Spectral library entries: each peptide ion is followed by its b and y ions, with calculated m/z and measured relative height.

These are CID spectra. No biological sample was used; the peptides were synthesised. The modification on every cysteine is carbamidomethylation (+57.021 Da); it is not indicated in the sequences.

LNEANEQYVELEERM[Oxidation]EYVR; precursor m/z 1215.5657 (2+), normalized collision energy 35
357.1768 2 b3
428.2140 1 b4
437.2507 32 y3
542.2569 2 b5
566.2933 10 y4
671.2995 7 b6
685.3245 2 y10(2+)
713.3287 12 y5
799.3581 7 b7
816.3903 6 y12(2+)
859.4050 3 b14(2+)
869.4298 34 y6
880.4196 49 y13(2+)
932.9227 1 b15(2+)
944.9409 31 y14(2+)
962.4214 9 b8
998.4724 48 y7
1001.9624 13 y15(2+)
1037.4810 100 y16(2+)
1061.4899 16 b9
1078.9757 1 b17(2+)
1102.0022 21 y17(2+)
1127.5150 7 y8
1128.5099 4 b18(2+)
1159.0237 7 y18(2+)
1190.5323 28 b10
1240.5990 42 y9
1303.6165 10 b11
1369.6416 8 y10
1432.6591 13 b12
1468.7101 4 y11
1561.7017 17 b13
1631.7734 3 y12
1717.8027 20 b14
1759.8319 1 y13
1864.8381 2 b15
1888.8745 1 y14
1993.8807 38 b16

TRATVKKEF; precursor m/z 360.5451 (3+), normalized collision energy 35
166.0863 39 y1
215.6241 8 b4(2+)
258.1561 8 b2
265.1583 1 b5(2+)
276.1630 21 y4(2+)
295.1288 2 y2
325.6972 17 y5(2+)
329.1932 4 b3
329.2057 4 b6(2+)
376.2211 4 y6(2+)
393.2532 65 b7(2+)
411.7396 4 y7(2+)
423.2238 22 y3
430.2408 46 b4
457.7745 100 b8(2+)
489.7902 2 y8(2+)
529.3093 27 b5
551.3188 38 y4
650.3872 4 y5
657.4042 27 b6
785.4992 1 b7
822.4720 1 y7

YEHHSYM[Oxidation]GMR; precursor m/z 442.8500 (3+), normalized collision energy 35
175.1190 6 y1
182.0941 1 y3(2+)
255.6118 7 y4(2+)
284.1191 8 b4(2+)
293.1132 30 b2
306.1594 1 y2
327.6352 19 b5(2+)
337.1435 9 y5(2+)
363.1809 7 y3
380.6595 16 y6(2+)
409.1668 40 b6(2+)
430.1721 47 b3
449.1889 10 y7(2+)
482.6845 2 b7(2+)
510.2163 69 y4
511.1953 17 b8(2+)
517.7184 100 y8(2+)
567.2310 15 b4
576.7155 8 b9(2+)
582.2397 30 y9(2+)
654.2631 14 b5
673.2796 14 y5
760.3116 10 y6
817.3264 3 b6
897.3705 4 y7

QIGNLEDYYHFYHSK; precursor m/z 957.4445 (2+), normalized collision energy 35
299.1714 1 b3
371.2037 19 y3
413.2143 2 b4
491.2325 1 y7(2+)
526.2984 2 b5
534.2671 33 y4
572.7642 3 y8(2+)
617.2804 1 b10(2+)
630.2776 4 y9(2+)
655.3409 5 b6
681.3355 50 y5
690.8146 2 b11(2+)
694.7990 4 y10(2+)
751.3409 14 y11(2+)
770.3679 12 b7
772.3463 1 b12(2+)
808.3624 14 y12(2+)
818.3944 79 y6
836.8732 69 y13(2+)
840.8757 12 b13(2+)
893.4152 21 y14(2+)
933.4312 5 b8
981.4577 36 y7
1096.4945 6 b9
1144.5210 100 y8
1233.5535 14 b10
1259.5480 63 y9
1380.6219 16 b11
1388.5906 38 y10
1501.6747 9 y11
1543.6852 12 b12
1615.7175 2 y12
1672.7390 13 y13
1680.7441 4 b13
1767.7761 1 b14
1785.8231 1 y14

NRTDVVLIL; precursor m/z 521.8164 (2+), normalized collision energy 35
244.1166 1 b4(2+)
245.1860 100 y2
271.1513 1 b2
343.1850 1 b6(2+)
358.2700 5 y3
372.1990 1 b3
399.7271 14 b7(2+)
456.2691 78 b8(2+)
464.7949 18 y8(2+)
487.2259 1 b4
556.4069 1 y5
586.2944 2 b5
685.3628 7 b6
798.4468 29 b7
911.5309 6 b8
928.5826 1 y8

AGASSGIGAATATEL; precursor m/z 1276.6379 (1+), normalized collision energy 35
362.1922 1 y3
374.1670 1 b5
431.1885 1 b6
433.2293 1 y4
534.2770 4 y5
544.2725 8 b7
601.2940 6 b8
605.3141 3 y6
672.3311 18 b9
676.3512 2 y7
733.3727 23 y8
743.3682 33 b10
844.4159 26 b11
846.4567 9 y9
903.4782 18 y10
915.4531 49 b12
990.5102 8 y11
1016.5007 32 b13
1077.5422 13 y12
1145.5433 100 b14
1148.5793 15 y13
1205.6008 3 y14

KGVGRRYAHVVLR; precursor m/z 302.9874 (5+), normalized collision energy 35
143.0997 1 b3(2+)
144.6051 1 y2(2+)
175.1190 22 y1
186.1237 1 b2
194.1394 5 y3(2+)
208.4711 1 y5(3+)
232.1501 1 y6(3+)
243.6736 25 y4(2+)
249.6610 1 b5(2+)
273.1646 1 b7(3+)
285.1921 8 b3
286.5046 12 y7(3+)
288.2030 100 y2
312.2030 1 y5(2+)
327.7115 47 b6(2+)
338.5383 3 y8(3+)
342.2136 2 b4
342.5299 26 b9(3+)
347.7216 1 y6(2+)
375.5527 17 b10(3+)
387.2714 28 y3
390.5720 1 y9(3+)
408.5755 1 b11(3+)
409.2432 1 b7(2+)
409.5791 1 y10(3+)
429.2532 2 y7(2+)
442.6020 1 y11(3+)
444.7617 1 b8(2+)
461.6091 1 y12(3+)
486.3398 3 y4
498.3147 1 b5
507.3038 1 y8(2+)
513.2912 3 b9(2+)
562.8254 1 b10(2+)
612.3596 1 b11(2+)
623.3987 1 y5
654.4158 1 b6
668.9017 1 b12(2+)

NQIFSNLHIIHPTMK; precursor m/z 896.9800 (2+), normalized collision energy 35
278.1533 2 y2
356.1928 8 b3
379.2010 5 y3
420.2440 1 y7(2+)
476.2537 35 y4
488.7735 3 y8(2+)
503.2613 5 b4
545.3155 2 y9(2+)
590.2933 1 b5
602.3370 2 y10(2+)
613.3126 22 y5
645.8530 3 y11(2+)
659.3568 7 b11(2+)
704.3362 4 b6
707.8831 3 b12(2+)
719.3872 36 y12(2+)
726.3967 33 y6
758.4070 8 b13(2+)
775.9292 16 y13(2+)
817.4203 24 b7
823.9272 28 b14(2+)
839.4808 34 y7
839.9585 34 y14(2+)
954.4792 20 b8
976.5397 32 y8
1067.5632 40 b9
1089.6238 19 y9
1180.6473 49 b10
1203.6666 14 y10
1290.6987 22 y11
1317.7062 100 b11
1414.7590 3 b12
1437.7671 31 y12
1515.8066 2 b13
1550.8512 5 y13
1646.8472 4 b14

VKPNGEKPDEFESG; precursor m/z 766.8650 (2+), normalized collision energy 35
228.1707 3 b2
292.1139 4 y3
325.2234 3 b3
377.2163 1 b7(2+)
439.1823 6 y4
439.2664 6 b4
483.2562 3 b9(2+)
496.2878 14 b5
519.2247 2 y9(2+)
568.2249 17 y5
621.3117 16 b11(2+)
625.3304 12 b6
653.2833 83 y12(2+)
683.2519 3 y6
685.8329 53 b12(2+)
717.3308 30 y13(2+)
729.3490 31 b13(2+)
753.4254 13 b7
780.3046 17 y7
908.3996 6 y8
965.5051 17 b9
1037.4421 5 y9
1094.4636 14 y10
1094.5476 14 b10
1208.5066 3 y11
1241.6161 3 b11
1305.5593 100 y12
1370.6587 1 b12

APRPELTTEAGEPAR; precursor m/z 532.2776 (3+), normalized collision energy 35
169.0972 2 b2
172.1080 1 y3(2+)
175.1190 10 y1
236.6293 1 y4(2+)
246.1561 1 y2
265.1401 1 y5(2+)
276.1505 1 b5(2+)
300.6586 5 y6(2+)
325.1983 6 b3
332.6925 1 b6(2+)
343.2088 100 y3
365.1799 4 y7(2+)
383.2163 8 b7(2+)
415.7038 25 y8(2+)
422.2510 1 b4
433.7402 11 b8(2+)
466.2276 7 y9(2+)
472.2514 25 y4
498.2614 81 b9(2+)
522.7697 22 y10(2+)
529.2729 4 y5
551.2936 2 b5
562.2908 26 b11(2+)
587.2910 1 y11(2+)
600.3100 59 y6
626.8120 60 b12(2+)
635.8173 1 y12(2+)
664.3777 8 b6
675.3384 3 b13(2+)
710.8570 5 b14(2+)
729.3526 19 y7
762.3943 1 y14(2+)
765.4254 14 b7
830.4003 4 y8
866.4730 7 b8
931.4479 1 y9
995.5156 3 b9
1066.5527 1 b10
1123.5742 1 b11

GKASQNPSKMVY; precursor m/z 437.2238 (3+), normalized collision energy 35
129.0840 1 b3(2+)
182.0812 38 y1
186.1237 2 b2
236.6293 1 b5(2+)
257.1608 1 b3
270.6461 1 y4(2+)
281.1496 2 y2
293.6508 9 b6(2+)
314.1622 1 y5(2+)
342.1772 1 b7(2+)
344.1928 1 b4
362.6885 20 y6(2+)
385.6932 1 b8(2+)
412.1901 1 y3
419.7100 9 y7(2+)
449.7407 1 b9(2+)
472.2514 4 b5
483.7393 1 y8(2+)
515.2609 8 b10(2+)
527.2553 1 y9(2+)
540.2850 3 y4
562.7739 2 y10(2+)
564.7952 100 b11(2+)
586.2944 8 b6
627.3171 2 y5
683.3471 1 b7
724.3698 14 y6
770.3792 1 b8
838.4128 1 y7
898.4741 1 b9